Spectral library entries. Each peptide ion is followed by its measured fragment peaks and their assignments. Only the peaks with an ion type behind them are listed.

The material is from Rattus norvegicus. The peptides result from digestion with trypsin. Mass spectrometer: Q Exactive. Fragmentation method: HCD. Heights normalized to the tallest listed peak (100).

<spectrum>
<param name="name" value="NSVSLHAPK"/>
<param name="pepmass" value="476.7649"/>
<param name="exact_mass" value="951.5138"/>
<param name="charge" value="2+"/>
<m_z>147.112 652.377 202.083 174.088 244.167 315.204 452.262 751.453 338.183 467.767</m_z>
<RelativeIntensity>100 49 34 33 31 25 20 19 14 12</RelativeIntensity>
<ion>"y1" "y6" "b2" "a2" "y2" "y3" "y4" "y7" "internal SLH" "precursor-18^2"</ion>
</spectrum>
P(correct): 0.99

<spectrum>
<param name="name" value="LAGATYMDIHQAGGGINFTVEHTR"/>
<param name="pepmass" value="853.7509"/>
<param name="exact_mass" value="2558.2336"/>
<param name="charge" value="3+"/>
<m_z>157.133 185.129 242.150 1358.683 1287.647 1003.498 889.441 742.388 175.120 313.188 413.227 542.266 1188.063 1124.037 1487.717 285.192 1073.499 1486.722 641.335 1623.789 200.103 1230.603 1223.572 1074.014</m_z>
<RelativeIntensity>100 98 88 78 64 52 42 41 40 38 35 33 33 33 33 32 31 30 26 24 22 20 19 18</RelativeIntensity>
<ion>"a2" "b2" "b3" "y13" "y12" "y8" "y7" "y6" "y1" "b4" "y3" "y4" "y22^2" "y20^2" "y14 isotope" "a4" "b10" "y14" "y5" "y15" "internal AGA" "y11" "y23^2" "b21^2"</ion>
</spectrum>
P(correct): 0.99